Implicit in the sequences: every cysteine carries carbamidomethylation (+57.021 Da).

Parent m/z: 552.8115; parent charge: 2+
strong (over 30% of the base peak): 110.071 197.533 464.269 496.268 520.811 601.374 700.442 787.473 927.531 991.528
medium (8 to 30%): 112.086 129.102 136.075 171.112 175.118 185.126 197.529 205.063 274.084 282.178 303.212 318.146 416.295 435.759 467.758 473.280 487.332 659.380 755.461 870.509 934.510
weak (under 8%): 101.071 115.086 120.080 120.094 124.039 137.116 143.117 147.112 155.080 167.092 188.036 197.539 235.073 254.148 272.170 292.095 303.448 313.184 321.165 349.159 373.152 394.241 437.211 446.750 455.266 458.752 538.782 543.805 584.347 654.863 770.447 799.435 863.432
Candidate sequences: {"IGM[+15.9949]SVNAIRK": "99%"}
Monoisotopic mass: 1103.6121 Da | Error: -3.3 ppm | Explained intensity: 71% | Cleavages seen: 9 of 9 | Measured neutral mass: 1103.608 Da | Order not fixed by the main ion series: none
Ions assigned: 112.086 -> R-NH3 immonium | 129.102 -> y1-H2O | 143.117 -> a2 | 147.112 -> y1 | 171.112 -> b2 | 185.126 -> AI internal | 205.063 -> GM[+15.9949] internal | 235.073 -> M[+15.9949]S internal | 254.148 -> b3-CH4SO | 274.084 -> GM[+15.9949]S-H2O internal | 292.095 -> GM[+15.9949]S internal | 303.212 -> y2 | 318.146 -> b3 | 394.241 -> y7++ | 416.295 -> y3 | 435.759 -> y8-CH4SO++ | 458.752 -> y8-H2O++ | 464.269 -> y9-CH4SO++ | 467.758 -> y8++ | 487.332 -> y4 | 496.268 -> y9++ | 520.811 -> precursor-CH4SO++ | 543.805 -> precursor-H2O++ | 584.347 -> y5-NH3 | 601.374 -> y5 | 700.442 -> y6 | 770.447 -> y7-NH3 | 787.473 -> y7 | 870.509 -> y8-CH4SO | 927.531 -> y9-CH4SO | 934.510 -> y8 | 991.528 -> y9

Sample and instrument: Source organism: Homo sapiens. Digestion enzyme: trypsin. The technique used to fragment the peptides was HCD.